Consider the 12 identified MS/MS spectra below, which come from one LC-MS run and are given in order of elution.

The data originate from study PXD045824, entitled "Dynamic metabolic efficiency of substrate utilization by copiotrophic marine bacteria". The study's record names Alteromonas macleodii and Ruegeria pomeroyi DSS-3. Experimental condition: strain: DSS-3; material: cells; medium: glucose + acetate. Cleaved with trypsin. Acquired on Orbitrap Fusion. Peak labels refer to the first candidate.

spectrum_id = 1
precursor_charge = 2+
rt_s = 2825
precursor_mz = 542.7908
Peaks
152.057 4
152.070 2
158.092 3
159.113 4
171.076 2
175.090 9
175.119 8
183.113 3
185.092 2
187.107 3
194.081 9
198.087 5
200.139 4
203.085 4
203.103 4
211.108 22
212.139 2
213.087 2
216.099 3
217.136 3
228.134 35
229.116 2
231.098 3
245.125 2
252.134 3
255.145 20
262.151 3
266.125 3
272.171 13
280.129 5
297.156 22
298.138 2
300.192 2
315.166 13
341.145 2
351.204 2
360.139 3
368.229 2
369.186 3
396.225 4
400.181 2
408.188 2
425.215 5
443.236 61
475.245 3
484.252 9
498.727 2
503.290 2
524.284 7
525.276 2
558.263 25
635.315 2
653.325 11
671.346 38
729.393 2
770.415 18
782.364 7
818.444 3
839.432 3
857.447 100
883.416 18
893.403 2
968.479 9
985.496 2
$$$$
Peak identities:
- 158.092: y1-17
- 159.113: int. SV-28
- 175.119: y1
- 187.107: int. SV
- 198.087: int. QS-18
- 200.139: a2
- 211.108: b2-17
- 216.099: int. QS
- 228.134: b2
- 229.116: int. LD
- 255.145: y2-17
- 272.171: y2
- 297.156: b3-18
- 298.138: b3-17
- 300.192: int. SVL
- 315.166: b3
- 369.186: y3-17
- 396.225: b4-18
- 400.181: int. LDGN
- 443.236: y4
- 484.252: y9-18^2
- 558.263: y5
- 671.346: y6
- 770.415: y7
- 839.432: y8-18
- 857.447: y8
- 968.479: y9-17
- 985.496: y9
Suggested sequence: VQSVLDGNPR
Posterior probability: 99%
Not ruled out: none
Monoisotopic mass: 1083.5673 Da; Explained intensity: 76%

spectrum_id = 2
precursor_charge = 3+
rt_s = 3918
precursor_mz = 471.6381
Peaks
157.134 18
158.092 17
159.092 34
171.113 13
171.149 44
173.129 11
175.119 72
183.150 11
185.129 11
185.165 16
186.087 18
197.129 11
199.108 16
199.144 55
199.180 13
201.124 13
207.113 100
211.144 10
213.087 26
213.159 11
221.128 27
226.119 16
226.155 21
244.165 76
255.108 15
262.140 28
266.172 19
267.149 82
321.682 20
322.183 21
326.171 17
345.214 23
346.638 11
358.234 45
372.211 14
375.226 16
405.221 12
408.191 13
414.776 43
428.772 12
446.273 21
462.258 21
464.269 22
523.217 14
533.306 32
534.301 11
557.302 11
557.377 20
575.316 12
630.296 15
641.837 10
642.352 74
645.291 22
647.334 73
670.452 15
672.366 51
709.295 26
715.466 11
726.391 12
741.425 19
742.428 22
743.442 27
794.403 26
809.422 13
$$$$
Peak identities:
- 221.128: a2
- 226.155: y2-18
- 244.165: y2
- 345.214: y3
- 405.221: b3
- 428.772: b7^2
- 670.452: y6
- 743.442: b6
Suggested sequence: TFRKPLILVTPK
Posterior probability: 90%
Not ruled out: none
Monoisotopic mass: 1411.8915 Da; Explained intensity: 13%
Probably co-isolated: FFNASLDK, 2+, precursor 471.24. Ions: y2 262.140, y3 375.226, y4 462.258, y6 647.334, y7 794.403

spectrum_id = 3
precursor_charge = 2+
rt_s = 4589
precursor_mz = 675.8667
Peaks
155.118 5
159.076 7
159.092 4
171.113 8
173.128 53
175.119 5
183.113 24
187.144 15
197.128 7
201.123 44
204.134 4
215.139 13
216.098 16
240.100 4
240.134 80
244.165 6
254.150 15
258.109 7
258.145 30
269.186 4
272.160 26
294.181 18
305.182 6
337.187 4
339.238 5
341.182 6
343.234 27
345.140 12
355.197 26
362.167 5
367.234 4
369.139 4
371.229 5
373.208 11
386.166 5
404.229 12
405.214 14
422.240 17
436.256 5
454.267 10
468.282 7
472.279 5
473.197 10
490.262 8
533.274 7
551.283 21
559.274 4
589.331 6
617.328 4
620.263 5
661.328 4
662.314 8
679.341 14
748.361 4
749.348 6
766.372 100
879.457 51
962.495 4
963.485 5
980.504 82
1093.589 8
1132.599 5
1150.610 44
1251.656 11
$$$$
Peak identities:
- 159.076: int. TG
- 171.113: int. GL
- 173.128: a2
- 183.113: b2-18
- 187.144: int. LT-28
- 197.128: int. LT-18
- 201.123: b2
- 215.139: int. LT
- 216.098: int. SQ
- 240.100: int. QE-18
- 240.134: b3-18
- 254.150: int. TGL-18
- 258.109: int. QE
- 258.145: b3
- 272.160: int. TGL
- 294.181: y2
- 343.234: a4
- 345.140: int. SQE
- 371.229: b4
- 373.208: int. TGLT
- 386.166: int. QEQ
- 404.229: y3-18
- 405.214: y3-17
- 422.240: y3
- 454.267: b5-18
- 472.279: b5
- 473.197: int. SQEQ
- 533.274: y4-18
- 551.283: y4
- 617.328: y11-18^2
- 661.328: y5-18
- 662.314: y5-17
- 679.341: y5
- 748.361: y6-18
- 749.348: y6-17
- 766.372: y6
- 879.457: y7
- 962.495: y8-18
- 963.485: y8-17
- 980.504: y8
- 1093.589: y9
- 1132.599: y10-18
- 1150.610: y10
- 1251.656: y11
Suggested sequence: VTGLTISQEQFK
Posterior probability: 99%
Not ruled out: none
Monoisotopic mass: 1349.7191 Da; Explained intensity: 87%

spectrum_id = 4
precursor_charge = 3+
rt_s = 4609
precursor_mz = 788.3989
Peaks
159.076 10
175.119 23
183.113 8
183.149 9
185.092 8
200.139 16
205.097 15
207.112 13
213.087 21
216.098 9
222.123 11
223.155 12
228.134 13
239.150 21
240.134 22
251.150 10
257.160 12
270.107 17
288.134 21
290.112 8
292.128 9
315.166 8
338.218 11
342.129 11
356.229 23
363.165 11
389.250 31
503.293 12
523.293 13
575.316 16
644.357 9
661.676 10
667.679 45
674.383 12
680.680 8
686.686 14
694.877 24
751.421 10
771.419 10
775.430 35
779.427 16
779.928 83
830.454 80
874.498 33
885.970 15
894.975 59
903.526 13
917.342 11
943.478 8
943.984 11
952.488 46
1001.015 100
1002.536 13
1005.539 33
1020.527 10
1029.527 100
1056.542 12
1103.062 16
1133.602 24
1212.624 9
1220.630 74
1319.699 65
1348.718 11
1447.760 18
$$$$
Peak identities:
- 159.076: b2
- 175.119: y1
- 185.092: int. PD-28
- 205.097: int. FG
- 213.087: int. PD
- 216.098: int. QS
- 270.107: int. GPD
- 288.134: b3-18
- 292.128: int. SFG
- 342.129: int. PDE
- 363.165: b4
- 503.293: y4
- 523.293: y8^2
- 644.357: y10^2
- 686.686: y18^3
- 694.877: y11^2
- 751.421: y12^2
- 771.419: y13-17^2
- 779.928: y13^2
- 830.454: y14^2
- 885.970: y15-18^2
- 894.975: y15^2
- 943.478: y16-18^2
- 943.984: y16-17^2
- 952.488: y16^2
- 1001.015: y17^2
- 1020.527: y18-18^2
- 1029.527: y18^2
- 1103.062: y19^2
Suggested sequence: ASFGPDETGLTLEERKELQSR
Posterior probability: 99%
Not ruled out: none
Monoisotopic mass: 2362.1765 Da; Explained intensity: 53%
Probably co-isolated: KQVSQMVTVADLTR, 2+, precursor 788.43. Ions: b2 257.160, b3 356.229, y3 389.250, y5 575.316, y6 674.383, y7 775.430, y8 874.498, y9 1005.539, y10 1133.602, y11 1220.630, y12 1319.699, y13 1447.760

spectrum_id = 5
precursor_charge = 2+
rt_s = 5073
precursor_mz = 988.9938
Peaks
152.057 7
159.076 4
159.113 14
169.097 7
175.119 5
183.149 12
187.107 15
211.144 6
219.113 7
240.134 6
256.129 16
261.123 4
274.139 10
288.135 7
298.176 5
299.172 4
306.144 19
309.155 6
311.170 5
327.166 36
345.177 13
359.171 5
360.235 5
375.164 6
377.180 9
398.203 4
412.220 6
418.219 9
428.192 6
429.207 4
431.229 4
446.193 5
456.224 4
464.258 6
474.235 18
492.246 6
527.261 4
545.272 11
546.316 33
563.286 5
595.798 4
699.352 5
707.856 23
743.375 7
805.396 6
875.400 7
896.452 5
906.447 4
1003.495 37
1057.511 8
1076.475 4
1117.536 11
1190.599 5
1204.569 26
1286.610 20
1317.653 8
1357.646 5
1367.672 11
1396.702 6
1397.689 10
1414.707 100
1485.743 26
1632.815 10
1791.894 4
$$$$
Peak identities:
- 159.076: int. SA
- 159.113: a2
- 169.097: b2-18
- 183.149: int. PI-28
- 187.107: b2
- 211.144: int. PI
- 219.113: int. AF
- 256.129: b3-18
- 274.139: b3
- 288.135: int. SAF-18
- 298.176: int. PIS
- 306.144: int. SAF
- 327.166: b4-18
- 345.177: b4
- 360.235: y3
- 377.180: int. SAFA
- 412.220: int. PISN
- 474.235: b5-18
- 492.246: b5
- 545.272: b6-18
- 546.316: y4
- 563.286: b6
- 707.856: y13^2
- 743.375: y14^2
- 805.396: y7
- 906.447: y8
- 1003.495: y9
- 1117.536: y10
- 1204.569: y11
- 1317.653: y12
- 1396.702: y13-18
- 1397.689: y13-17
- 1414.707: y13
- 1485.743: y14
- 1632.815: y15
Suggested sequence: SVSAFAPISNPTGSDWGRK
Posterior probability: 99%
Not ruled out: none
Monoisotopic mass: 1975.9752 Da; Explained intensity: 76%

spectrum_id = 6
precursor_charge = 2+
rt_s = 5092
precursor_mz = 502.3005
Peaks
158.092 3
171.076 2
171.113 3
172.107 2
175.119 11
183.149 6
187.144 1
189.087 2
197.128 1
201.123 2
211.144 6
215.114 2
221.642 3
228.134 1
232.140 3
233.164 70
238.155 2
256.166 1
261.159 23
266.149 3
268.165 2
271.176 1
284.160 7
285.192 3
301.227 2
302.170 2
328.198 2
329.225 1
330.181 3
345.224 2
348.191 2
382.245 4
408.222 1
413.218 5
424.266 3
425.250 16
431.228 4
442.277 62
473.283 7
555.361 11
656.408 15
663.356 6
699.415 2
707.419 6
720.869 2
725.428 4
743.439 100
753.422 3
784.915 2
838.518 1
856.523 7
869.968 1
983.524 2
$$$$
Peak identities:
- 158.092: y1-17
- 171.076: int. ST-18
- 171.113: int. LG
- 175.119: y1
- 183.149: int. IP-28
- 189.087: int. ST
- 201.123: int. LS
- 211.144: int. IP
- 215.114: y2-17
- 221.642: y4^2
- 232.140: y2
- 233.164: a2
- 261.159: b2
- 268.165: int. PLG
- 284.160: int. LST-18
- 302.170: int. LST
- 328.198: y3-17
- 330.181: b3-18
- 345.224: y3
- 348.191: b3
- 424.266: y4-18
- 425.250: y4-17
- 431.228: b4-18
- 442.277: y4
- 555.361: y5
- 656.408: y6
- 725.428: y7-18
- 743.439: y7
- 838.518: y8-18
- 856.523: y8
Suggested sequence: FLSTIPLGR
Posterior probability: 99%
Not ruled out: none
Monoisotopic mass: 1002.5862 Da; Explained intensity: 86%

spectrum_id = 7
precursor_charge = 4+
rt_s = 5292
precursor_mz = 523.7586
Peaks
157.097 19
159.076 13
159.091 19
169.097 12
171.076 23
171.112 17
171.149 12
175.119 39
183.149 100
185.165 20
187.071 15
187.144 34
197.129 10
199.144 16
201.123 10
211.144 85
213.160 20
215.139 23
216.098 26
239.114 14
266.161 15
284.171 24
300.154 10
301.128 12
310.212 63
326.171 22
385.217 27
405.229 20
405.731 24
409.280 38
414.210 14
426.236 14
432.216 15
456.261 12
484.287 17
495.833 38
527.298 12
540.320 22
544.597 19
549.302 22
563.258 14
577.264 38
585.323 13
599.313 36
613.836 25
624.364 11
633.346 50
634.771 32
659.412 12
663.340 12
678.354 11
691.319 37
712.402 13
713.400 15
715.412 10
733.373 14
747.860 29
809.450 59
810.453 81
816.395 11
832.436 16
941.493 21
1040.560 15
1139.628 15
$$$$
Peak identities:
- 157.097: a2
- 175.119: y1
- 544.597: y13^3
- 577.264: y9^2
- 634.771: y10^2
- 691.319: y11^2
- 747.860: y12^2
- 816.395: y13^2
Suggested sequence: SPLYHLLDSGEQEYRER
Posterior probability: 90%
Not ruled out: none
Monoisotopic mass: 2091.0021 Da; Explained intensity: 14%

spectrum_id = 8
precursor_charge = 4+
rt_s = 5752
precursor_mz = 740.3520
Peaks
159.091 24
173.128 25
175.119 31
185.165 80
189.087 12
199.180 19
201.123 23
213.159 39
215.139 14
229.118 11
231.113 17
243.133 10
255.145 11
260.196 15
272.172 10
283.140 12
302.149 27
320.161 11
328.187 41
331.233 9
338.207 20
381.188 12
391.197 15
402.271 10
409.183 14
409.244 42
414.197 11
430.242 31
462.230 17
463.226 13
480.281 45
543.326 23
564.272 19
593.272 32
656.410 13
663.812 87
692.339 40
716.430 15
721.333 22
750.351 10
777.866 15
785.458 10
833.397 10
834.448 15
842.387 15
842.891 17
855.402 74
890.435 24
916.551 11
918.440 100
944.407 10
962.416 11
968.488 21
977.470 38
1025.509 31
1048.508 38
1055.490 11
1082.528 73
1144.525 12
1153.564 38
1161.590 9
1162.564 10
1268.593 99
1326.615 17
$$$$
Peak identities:
- 159.091: imm(W)
- 175.119: y1
- 189.087: b2
- 409.183: int. PSSH
- 463.226: y5
- 564.272: y6
- 663.812: y13^2
- 750.351: y7
- 777.866: y15^2
- 842.387: y16^2
- 842.891: y16^2 13C
- 918.440: y9
- 944.407: b9-18
- 962.416: b9
- 1055.490: y10
- 1144.525: b11-18
- 1268.593: b24-17^2
- 1326.615: y13
Suggested sequence: STWGKEGDTLSLEIDPSSHPAWTGGSSR
Posterior probability: 90%
Not ruled out: none
Monoisotopic mass: 2957.3791 Da; Explained intensity: 31%

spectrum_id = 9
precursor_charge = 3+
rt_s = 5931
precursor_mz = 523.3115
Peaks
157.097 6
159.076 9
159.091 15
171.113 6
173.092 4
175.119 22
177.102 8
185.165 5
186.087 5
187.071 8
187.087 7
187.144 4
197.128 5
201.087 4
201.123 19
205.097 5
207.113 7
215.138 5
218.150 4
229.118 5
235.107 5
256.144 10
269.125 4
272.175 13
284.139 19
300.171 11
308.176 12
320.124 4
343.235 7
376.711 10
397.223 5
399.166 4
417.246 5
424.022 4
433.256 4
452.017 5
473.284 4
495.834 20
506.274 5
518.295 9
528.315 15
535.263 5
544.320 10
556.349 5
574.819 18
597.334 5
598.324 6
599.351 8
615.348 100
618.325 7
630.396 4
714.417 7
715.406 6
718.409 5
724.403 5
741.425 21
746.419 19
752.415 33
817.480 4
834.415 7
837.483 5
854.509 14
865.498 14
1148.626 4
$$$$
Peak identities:
- 175.119: y1
- 308.176: y5^2
- 417.246: y3
- 518.295: y4
- 556.349: b5
- 597.334: y5-18
- 598.324: y5-17
- 615.348: y5
- 714.417: y6
- 724.403: b7-17
- 741.425: b7
- 837.483: b8-17
- 854.509: b8
Suggested sequence: KNLSLGQLVPTLER
Posterior probability: 99%
Not ruled out: none
Monoisotopic mass: 1566.9093 Da; Explained intensity: 34%
Probably co-isolated: VGFDPWLHAAGQIR, 3+, precursor 522.94. Ions: b2 157.097, y4 473.284, y5 544.320, y7 752.415, y8 865.498, y10 1148.626

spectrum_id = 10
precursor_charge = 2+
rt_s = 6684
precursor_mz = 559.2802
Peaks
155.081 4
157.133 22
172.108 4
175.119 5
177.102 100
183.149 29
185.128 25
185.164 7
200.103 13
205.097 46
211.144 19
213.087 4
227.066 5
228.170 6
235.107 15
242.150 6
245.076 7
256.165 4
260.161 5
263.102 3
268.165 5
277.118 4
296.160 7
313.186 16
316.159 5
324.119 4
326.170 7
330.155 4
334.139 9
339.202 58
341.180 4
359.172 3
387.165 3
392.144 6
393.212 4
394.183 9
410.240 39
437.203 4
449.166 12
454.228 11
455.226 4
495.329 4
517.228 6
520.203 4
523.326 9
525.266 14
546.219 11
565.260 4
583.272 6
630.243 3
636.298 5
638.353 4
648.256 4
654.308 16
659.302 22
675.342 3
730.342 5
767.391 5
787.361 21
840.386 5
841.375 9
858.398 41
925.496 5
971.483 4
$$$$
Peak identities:
- 177.102: a2
- 205.097: b2
- 242.150: y3-18
- 256.165: int. AIA
- 260.161: y3
- 313.186: y4-18
- 326.170: int. DPI
- 334.139: b3
- 339.202: int. PIQ
- 392.144: int. FED
- 410.240: int. PIQA
- 449.166: b4
- 454.228: int. DPIQ
- 523.326: int. PIQAI
- 546.219: b5
- 659.302: b6
- 767.391: y8-17
- 787.361: b7
- 840.386: b8-18
- 841.375: b8-17
- 858.398: b8
- 971.483: b9
Suggested sequence: GFEDPIQAIAG
Posterior probability: 99%
Not ruled out: none
Monoisotopic mass: 1116.5451 Da; Explained intensity: 59%

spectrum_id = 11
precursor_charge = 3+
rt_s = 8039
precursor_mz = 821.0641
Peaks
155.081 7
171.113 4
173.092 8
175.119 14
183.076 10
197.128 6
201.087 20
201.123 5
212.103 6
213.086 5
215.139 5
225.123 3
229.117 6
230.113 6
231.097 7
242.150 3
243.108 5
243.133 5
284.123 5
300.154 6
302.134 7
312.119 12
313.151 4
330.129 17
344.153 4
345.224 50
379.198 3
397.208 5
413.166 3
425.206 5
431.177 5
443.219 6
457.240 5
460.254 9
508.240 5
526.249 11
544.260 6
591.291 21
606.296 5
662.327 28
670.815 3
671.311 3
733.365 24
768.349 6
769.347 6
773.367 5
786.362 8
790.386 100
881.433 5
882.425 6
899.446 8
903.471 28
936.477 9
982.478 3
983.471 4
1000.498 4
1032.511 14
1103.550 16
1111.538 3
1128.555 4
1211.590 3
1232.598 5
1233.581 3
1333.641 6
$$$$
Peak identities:
- 171.113: int. LG
- 173.092: a2
- 175.119: y1
- 183.076: b2-18
- 197.128: int. LT-18
- 201.087: b2
- 212.103: int. TQ-18
- 213.086: int. TE-18
- 215.139: int. LT
- 225.123: int. EL-18
- 230.113: int. TQ
- 231.097: int. TE
- 242.150: int. QL
- 243.108: int. NQ
- 243.133: int. EL
- 300.154: int. ELG
- 302.134: a3
- 312.119: b3-18
- 330.129: b3
- 344.153: int. TNQ
- 345.224: y3
- 425.206: b4-18
- 431.177: int. TEAE
- 457.240: int. LTNQ
- 460.254: y4
- 526.249: b5-18
- 544.260: b5
- 591.291: y5
- 662.327: y6
- 733.365: y7
- 768.349: b7-18
- 773.367: y8-17
- 786.362: b7
- 790.386: y8
- 881.433: b8-18
- 882.425: b8-17
- 899.446: b8
- 903.471: y9
- 982.478: b9-18
- 983.471: b9-17
- 1000.498: b9
- 1032.511: y10
- 1103.550: y11
- 1128.555: b10
- 1211.590: b11-18
- 1232.598: y12
- 1333.641: y13
Suggested sequence: EAELTNQLTQTEAELGAAMDGLR
Posterior probability: 99%
Not ruled out: none
Monoisotopic mass: 2460.1802 Da; Explained intensity: 87%

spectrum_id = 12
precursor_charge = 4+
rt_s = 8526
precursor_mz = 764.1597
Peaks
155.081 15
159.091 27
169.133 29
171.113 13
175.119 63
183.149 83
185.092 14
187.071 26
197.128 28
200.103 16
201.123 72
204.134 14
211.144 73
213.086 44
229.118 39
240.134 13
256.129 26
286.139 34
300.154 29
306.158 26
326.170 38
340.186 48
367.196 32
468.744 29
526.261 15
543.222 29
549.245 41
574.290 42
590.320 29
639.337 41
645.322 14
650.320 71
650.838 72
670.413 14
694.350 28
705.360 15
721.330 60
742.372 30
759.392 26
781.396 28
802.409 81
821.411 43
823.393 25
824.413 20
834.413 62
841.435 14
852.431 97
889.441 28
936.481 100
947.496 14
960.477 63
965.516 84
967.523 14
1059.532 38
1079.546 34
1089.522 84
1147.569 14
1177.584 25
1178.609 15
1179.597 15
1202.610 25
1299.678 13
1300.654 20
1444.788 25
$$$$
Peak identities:
- 175.119: y1
- 286.139: int. DIG
- 300.154: int. ELG
- 306.158: y2
- 326.170: int. LPD
- 340.186: int. PEL
- 549.245: y5
- 645.322: int. PDIGVY
- 650.320: b6-17
- 721.330: y7
- 781.396: b8
- 834.413: y8
- 852.431: b9
- 947.496: y9
- 965.516: b10
- 1444.788: y14
Suggested sequence: NRPELGGGALPDIGVYPVVTTLLATGGEMR
Posterior probability: 90%
Not ruled out: none
Monoisotopic mass: 3052.6016 Da; Explained intensity: 31%
Probably co-isolated: GSEVGAHILSGAVLDPC(cam)GLDALIPDWKEK, 4+, precursor 762.64. Ions: y5 705.360, y6 802.409, b12 1079.546, b13 1178.609